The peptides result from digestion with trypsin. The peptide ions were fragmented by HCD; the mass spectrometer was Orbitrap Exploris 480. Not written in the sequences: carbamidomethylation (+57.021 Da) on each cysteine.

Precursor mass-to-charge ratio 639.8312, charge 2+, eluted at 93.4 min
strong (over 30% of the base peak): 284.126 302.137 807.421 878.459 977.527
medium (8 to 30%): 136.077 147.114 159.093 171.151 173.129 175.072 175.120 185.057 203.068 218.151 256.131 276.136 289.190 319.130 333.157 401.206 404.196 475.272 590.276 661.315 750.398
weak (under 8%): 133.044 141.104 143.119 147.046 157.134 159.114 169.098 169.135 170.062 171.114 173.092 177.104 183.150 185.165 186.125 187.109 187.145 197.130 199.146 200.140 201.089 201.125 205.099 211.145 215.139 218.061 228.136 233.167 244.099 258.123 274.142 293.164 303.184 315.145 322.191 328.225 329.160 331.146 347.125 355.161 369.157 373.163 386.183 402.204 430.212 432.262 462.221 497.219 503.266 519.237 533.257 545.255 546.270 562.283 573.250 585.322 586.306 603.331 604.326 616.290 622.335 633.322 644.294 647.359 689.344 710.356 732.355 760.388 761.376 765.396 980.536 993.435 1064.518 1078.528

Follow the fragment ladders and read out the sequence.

The precursor appears at m/z 639.8312 with charge 2+; its neutral mass is 1277.648 Da.

y series from the C-terminal end, starting value H2O + H+ (19.018):
y1 147.114: +128.096 = K
y2 218.151: +71.037 = A
y3 289.190: +71.039 = A
y4 475.272: +186.082 = W
y5 603.331: +128.059 = Q
y6 750.398: +147.067 = F
y7 807.421: +57.023 = G
y8 878.459: +71.038 = A
y9 977.527: +99.068 = V
Taking the last y ion from MH+ leaves 301.13 = unidentified residues

Starting from a proton (1.007), the b series reads from the N-terminus:
b2 203.068: +202.061 = a gap consistent with A + M, or D + S
b3 302.137: +99.069 = V
b4 401.206: +99.069 = V

These steps get as far as [gap 202.061]VVAGFQWAAK, leaving the gaps open.

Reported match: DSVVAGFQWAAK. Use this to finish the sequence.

DS weighs 202.059, for the gap of 202.061.
Whole peptide: calculated 1277.640 Da, measured 1277.648.

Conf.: confident, 99%
Fragment matches: 147.114 y1, 218.151 y2, 289.190 y3, 475.272 y4, 603.331 y5, 750.398 y6, 807.421 y7, 878.459 y8, 977.527 y9, 203.068 b2, 302.137 b3, 401.206 b4, 200.140 y2-H2O, 201.125 y2-NH3, 586.306 y5-NH3, 185.057 b2-H2O, 284.126 b3-H2O, 175.072 a2, 274.142 a3, 143.119 VA-CO internal, 159.114 SV-CO internal, 169.098 SV-H2O internal, 171.114 VA internal, 171.151 VV-CO internal, 177.104 GF-CO internal, 187.109 SV internal, 199.146 VV internal, 205.099 GF internal, 228.136 VAG internal, 276.136 FQ internal, 315.145 QW internal, 333.157 GFQ internal, 386.183 QWA internal, 404.196 AGFQ internal, 519.237 GFQW internal, 533.257 FQWA internal, 159.093 immonium W